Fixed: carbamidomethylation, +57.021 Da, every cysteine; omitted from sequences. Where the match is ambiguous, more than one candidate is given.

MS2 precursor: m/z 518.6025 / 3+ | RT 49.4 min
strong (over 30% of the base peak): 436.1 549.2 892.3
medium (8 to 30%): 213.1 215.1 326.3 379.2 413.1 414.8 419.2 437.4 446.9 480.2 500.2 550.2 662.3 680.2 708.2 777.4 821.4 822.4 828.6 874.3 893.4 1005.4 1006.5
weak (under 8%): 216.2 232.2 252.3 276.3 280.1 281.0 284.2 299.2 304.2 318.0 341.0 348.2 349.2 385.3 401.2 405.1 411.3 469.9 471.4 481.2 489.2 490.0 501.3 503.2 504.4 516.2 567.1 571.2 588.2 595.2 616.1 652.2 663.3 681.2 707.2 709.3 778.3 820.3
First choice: M(+15.99)GAHPGLPDLLGFGR (very high, 99%)
Modifications: oxidation on M1
Calculated mass: 1552.7820 Da
Precursor mass error: +2.3 ppm
Share of listed intensity explained: 56%
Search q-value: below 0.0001
Observed mass: 1552.786 Da
Order taken from the database: M1-H4, P5-G6, P8-D9, G14-R15
Annotated peaks: {"y2-17": 215.1, "y2": 232.2, "y3": 379.2, "b4": 413.1, "y4-17": 419.2, "y4": 436.1, "b9^2": 446.9, "b10^2": 503.2, "y5": 549.2, "y5 isotope": 550.2, "b6": 567.1, "y11^2": 571.2, "b12^2": 588.2, "y6": 662.3, "y6 isotope": 663.3, "b7": 680.2, "b7 isotope": 681.2, "y7 or b8": 777.4, "y8": 874.3, "b9": 892.3, "b9 isotope": 893.4, "b10": 1005.4, "b10 isotope": 1006.5}

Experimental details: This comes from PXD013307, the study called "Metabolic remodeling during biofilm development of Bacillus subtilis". The sample material stems from Bacillus subtilis subsp. subtilis NCIB 3610 = ATCC 6051 = DSM 10. Sample conditions: strain: NCIB 3610; material: pellicle biofilm cells; time: 28 h. The protease here was trypsin. MS/MS fragmentation: HCD. Fragment tolerance: 0.5 m/z.